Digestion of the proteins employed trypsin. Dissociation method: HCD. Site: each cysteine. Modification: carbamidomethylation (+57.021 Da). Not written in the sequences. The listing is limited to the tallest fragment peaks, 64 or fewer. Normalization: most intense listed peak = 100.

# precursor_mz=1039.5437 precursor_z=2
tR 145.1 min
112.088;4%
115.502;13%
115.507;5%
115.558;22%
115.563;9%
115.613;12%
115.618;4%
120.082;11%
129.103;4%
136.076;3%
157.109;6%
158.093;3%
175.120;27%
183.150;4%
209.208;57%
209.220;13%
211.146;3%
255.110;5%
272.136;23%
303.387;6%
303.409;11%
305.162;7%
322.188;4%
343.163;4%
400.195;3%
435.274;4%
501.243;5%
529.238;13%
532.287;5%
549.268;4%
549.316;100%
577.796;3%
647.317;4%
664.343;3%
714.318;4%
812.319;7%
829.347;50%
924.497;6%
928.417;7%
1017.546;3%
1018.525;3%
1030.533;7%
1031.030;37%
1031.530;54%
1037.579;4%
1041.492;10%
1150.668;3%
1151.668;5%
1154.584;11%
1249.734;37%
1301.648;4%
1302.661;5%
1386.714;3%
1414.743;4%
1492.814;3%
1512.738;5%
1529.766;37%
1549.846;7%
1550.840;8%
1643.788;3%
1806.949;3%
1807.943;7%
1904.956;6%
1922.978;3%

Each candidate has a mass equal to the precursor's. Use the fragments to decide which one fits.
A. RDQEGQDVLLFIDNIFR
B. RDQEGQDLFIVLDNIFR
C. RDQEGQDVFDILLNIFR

A, i.e. RDQEGQDVLLFIDNIFR. Looking at matched b and y ions, we get 24 for A, 18 for B and 17 for C.

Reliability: very strong, 99%
Interpreted peaks: y1 175.120 | y2 322.188 | y3 435.274 | y4 549.316 | y5 664.343 | y7 924.497 | y8 1037.579 | y9 1150.668 | y10 1249.734 | y12 1492.814 | y13 1549.846 | y15 1806.949 | b2 272.136 | b3 400.195 | b4 529.238 | b6 714.318 | b7 829.347 | b8 928.417 | b9 1041.492 | b10 1154.584 | b10++ 577.796 | b11 1301.648 | b12 1414.743 | b13 1529.766 | y1-H2O 157.109 | y1-NH3 158.093 | y2-NH3 305.162 | y4-NH3 532.287 | y5-NH3 647.317 | y16-NH3 1904.956 | b2-NH3 255.110 | b7-NH3 812.319 | b13-NH3 1512.738 | a4 501.243 | precursor-H2O++ 1030.533 | precursor-NH3++ 1031.030 | int QDV 343.163 | imm. R-NH3 112.088 | imm. F 120.082 | precursor-NH3++ 13C 1031.530 | b11 13C 1302.661 | y13 13C 1550.840